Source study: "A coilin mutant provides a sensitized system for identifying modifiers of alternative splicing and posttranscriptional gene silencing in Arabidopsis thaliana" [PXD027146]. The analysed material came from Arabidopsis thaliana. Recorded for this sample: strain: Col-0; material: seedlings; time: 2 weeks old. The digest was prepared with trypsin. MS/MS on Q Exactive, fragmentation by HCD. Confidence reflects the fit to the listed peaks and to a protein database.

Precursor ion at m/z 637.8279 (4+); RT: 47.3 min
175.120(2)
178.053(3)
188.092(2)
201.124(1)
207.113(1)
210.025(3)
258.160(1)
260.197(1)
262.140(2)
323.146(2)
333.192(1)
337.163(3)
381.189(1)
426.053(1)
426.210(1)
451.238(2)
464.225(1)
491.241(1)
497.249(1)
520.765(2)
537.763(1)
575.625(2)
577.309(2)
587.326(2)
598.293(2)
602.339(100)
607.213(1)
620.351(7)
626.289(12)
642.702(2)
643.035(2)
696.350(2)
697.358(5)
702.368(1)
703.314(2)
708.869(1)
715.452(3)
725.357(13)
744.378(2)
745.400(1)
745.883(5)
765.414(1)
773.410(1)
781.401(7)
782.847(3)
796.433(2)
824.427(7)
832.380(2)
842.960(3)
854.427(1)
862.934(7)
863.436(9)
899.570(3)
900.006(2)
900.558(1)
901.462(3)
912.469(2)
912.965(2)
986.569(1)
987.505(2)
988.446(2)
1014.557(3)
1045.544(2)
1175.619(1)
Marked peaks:
* 333.192 = y2
* 1045.544 = y8
* 587.326 = y9++
* 702.368 = y11++
* 745.883 = y12++
* 781.401 = y13++
* 862.934 = y14++
* 575.625 = y14+++
* 912.469 = y15++
* 426.210 = b4
* 497.249 = b5
* 626.289 = b6
* 725.357 = b7
* 824.427 = b8
* 854.427 = y14-NH3++
* 520.765 = b10-H2O++
* 598.293 = a6
* 796.433 = a8
* 863.436 = y14++ iso1
* 912.965 = y15++ iso1
Putative peptide: RPGDAEVVYASTEKAERELNWK (0.99)
Formula: C111H174N32O37; Cleavages seen: 11 of 21; Order not shown by the fragments: R1-D4, T12-E13, A15-N20, W21-K22